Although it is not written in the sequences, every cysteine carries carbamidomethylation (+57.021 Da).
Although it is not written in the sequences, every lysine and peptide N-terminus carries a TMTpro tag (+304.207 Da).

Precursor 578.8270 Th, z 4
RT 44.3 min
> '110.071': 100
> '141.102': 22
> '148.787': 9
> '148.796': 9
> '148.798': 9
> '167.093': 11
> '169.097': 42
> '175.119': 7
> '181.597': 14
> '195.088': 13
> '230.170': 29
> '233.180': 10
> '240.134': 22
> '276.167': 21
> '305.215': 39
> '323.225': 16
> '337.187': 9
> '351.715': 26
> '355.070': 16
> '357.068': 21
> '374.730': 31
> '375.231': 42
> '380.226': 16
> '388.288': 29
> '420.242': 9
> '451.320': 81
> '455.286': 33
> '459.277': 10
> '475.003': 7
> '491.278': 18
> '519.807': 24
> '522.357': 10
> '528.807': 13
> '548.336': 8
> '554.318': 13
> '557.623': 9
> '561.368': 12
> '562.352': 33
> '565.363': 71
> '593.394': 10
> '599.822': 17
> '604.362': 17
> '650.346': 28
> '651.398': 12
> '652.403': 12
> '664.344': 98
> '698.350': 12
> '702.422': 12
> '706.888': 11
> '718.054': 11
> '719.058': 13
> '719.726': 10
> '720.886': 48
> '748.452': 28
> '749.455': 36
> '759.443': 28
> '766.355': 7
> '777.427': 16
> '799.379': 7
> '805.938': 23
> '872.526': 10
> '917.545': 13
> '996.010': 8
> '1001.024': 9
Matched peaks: immonium H (110.07), b6 2+ (664.34), y1 (451.32), y2 (565.36), b7 2+ (720.89), cleaved tag (305.22), b3 2+ (455.29), y4 (759.44), y3 2+ (351.72), b4 2+ (519.81), b9 2+ (805.94), b5 2+ (599.82), b8 2+ (777.43), y4 2+ (380.23), GH internal (195.09), y3 (702.42), GH-CO internal (167.09), y5 (872.53), y2-NH3 (548.34)
Putative peptide: KGDECELLGHNK - near certain, 99%
Mods: only the fixed ones; Molecular formula: C81[13C]21H169N21[15N]6O30S; Theoretical neutral mass: 2311.2776 Da; Precursor error: +0.6 ppm; Explained intensity: 48%; Protein: Elongation factor Tu, mitochondrial (Tufm, Q8BFR5); Organism: Mus musculus; Precursor neutral mass: 2311.279 Da

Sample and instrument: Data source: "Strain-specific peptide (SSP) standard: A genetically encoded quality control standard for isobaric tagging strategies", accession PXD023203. This sample is of Mus musculus origin. Conditions of this sample: material: liver; mixed channels: liver from 8 mouse strains (129S1/SvImJ, A/J, C57BL/6J, CAST/EiJ, NOD/ShiLtJ, NZO/HlLtJ, PWK/PhJ, WSB/EiJ). The digest was prepared with trypsin. Setup: Orbitrap Eclipse, HCD.